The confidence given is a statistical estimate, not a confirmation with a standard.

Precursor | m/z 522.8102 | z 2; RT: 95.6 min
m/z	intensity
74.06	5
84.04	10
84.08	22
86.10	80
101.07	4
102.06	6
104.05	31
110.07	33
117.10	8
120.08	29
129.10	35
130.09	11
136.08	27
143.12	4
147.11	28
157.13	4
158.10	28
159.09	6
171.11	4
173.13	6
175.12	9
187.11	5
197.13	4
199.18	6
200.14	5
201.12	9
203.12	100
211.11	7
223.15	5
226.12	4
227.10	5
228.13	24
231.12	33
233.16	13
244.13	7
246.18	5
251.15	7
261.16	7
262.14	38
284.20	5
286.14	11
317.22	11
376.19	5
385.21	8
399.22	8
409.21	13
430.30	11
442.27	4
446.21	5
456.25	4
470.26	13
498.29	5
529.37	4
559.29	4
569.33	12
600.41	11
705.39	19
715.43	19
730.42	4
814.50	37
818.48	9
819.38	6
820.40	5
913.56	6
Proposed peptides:
1) MVVDAVLAVK - 99%
Modifications: none
Chemical formula: C47H85N11O13S
Calculated monoisotopic mass: 1043.6049 Da
Precursor mass error: +0.9 ppm
Bonds covered: 9 of 9
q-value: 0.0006
From protein: T-complex protein 1 subunit alpha (Tcp1, P11983)
Taxon: Mus musculus
Residues whose order the peaks leave open: none
Peak annotations:
  147.11 y1 +K
  246.18 y2 +V
  317.22 y3 +A
  430.30 y4 +L
  529.37 y5 +V
  600.41 y6 +A
  715.43 y7 +D
  814.50 y8 +V
  913.56 y9 +V
  231.12 b2 +MV
  129.10 y1-H2O
  130.09 y1-NH3
  203.12 a2
  143.12 internal AV-CO
  171.11 internal AV
  284.20 internal AVL
  286.14 internal VDA
  385.21 internal VVDA
  399.22 internal DAVL
  84.08 immonium K-NH3
  86.10 immonium L/I
  104.05 immonium M

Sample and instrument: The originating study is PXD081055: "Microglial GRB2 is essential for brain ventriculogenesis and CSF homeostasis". The sample was taken from Mus musculus. The study asks how loss of the adaptor protein GRB2 in microglia affects brain development and cerebrospinal fluid homeostasis. Whole brains from control (Grb2 fl/fl) mice and hydrocephalic mice with microglia-specific Grb2 deletion (Cx3cr1-Cre Grb2 fl/fl) were compared by label-free proteomics. Conditions of this sample: material: whole brain; genotype: wild type (Grb2 fl/fl control). The peptides come from proteins digested with trypsin. These are HCD spectra acquired on Q Exactive Plus.